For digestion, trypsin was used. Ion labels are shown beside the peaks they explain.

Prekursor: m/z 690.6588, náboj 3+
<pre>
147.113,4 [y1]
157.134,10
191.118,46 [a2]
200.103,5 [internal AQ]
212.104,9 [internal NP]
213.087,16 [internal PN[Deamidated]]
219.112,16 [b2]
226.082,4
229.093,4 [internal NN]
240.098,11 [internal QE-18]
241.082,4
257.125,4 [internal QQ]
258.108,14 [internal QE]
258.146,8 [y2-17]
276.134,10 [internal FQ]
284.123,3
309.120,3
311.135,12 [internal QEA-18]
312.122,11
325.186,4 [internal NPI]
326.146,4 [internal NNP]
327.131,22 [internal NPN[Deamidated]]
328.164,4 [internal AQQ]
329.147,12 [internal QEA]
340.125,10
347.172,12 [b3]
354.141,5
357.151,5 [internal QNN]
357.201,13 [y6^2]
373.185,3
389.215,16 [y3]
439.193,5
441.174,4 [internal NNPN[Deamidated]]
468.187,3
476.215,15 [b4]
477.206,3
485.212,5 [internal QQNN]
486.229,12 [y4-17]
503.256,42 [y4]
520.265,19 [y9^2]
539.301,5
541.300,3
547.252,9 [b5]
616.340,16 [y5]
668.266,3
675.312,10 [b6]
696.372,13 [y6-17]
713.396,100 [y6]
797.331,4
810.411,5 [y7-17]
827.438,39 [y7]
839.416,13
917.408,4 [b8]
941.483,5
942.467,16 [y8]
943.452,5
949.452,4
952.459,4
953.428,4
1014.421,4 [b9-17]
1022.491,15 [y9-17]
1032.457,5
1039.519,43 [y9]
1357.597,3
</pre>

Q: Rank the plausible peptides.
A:
1) AFQEAQQNNPN[Deamidated]NPINNQK, 85%
2) AFQEAQQNNPNN[Deamidated]PINNQK, 5%

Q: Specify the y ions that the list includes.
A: y1, y3, y4, y5, y6, y7, y8 and y9.

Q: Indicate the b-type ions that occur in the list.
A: b2, b3, b4, b5, b6 and b8.

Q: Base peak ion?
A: The ion observed at m/z 713.396 is y6. It represents the last 6 residues (PINNQK), charge 1+.